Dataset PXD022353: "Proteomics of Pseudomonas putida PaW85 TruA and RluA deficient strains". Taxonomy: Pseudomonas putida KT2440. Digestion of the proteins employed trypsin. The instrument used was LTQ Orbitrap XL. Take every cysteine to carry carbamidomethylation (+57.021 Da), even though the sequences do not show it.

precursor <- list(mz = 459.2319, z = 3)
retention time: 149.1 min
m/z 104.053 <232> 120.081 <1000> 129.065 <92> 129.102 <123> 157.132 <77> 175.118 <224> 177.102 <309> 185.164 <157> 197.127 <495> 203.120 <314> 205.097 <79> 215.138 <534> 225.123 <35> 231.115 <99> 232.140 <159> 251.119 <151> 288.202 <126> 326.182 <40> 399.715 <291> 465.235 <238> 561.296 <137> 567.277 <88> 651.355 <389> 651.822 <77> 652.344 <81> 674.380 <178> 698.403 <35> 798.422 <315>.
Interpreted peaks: y1 (175.12), y5 (651.36), y5++ (326.18), y6 (798.42), y6++ (399.72), y7++ (465.24), y9++ (567.28), b2-H2O (225.12), a2 (215.14), internal-GF-CO (177.10), internal-GF (205.10), immonium M (104.05), immonium F (120.08)
Potential peptides:
1) EIGFMFGQYKR | almost certain
Modifications: none
Calculated monoisotopic mass: 1374.6754 Da
Matched intensity: 62%
Organism: Pseudomonas putida
Neutral mass: 1374.674 Da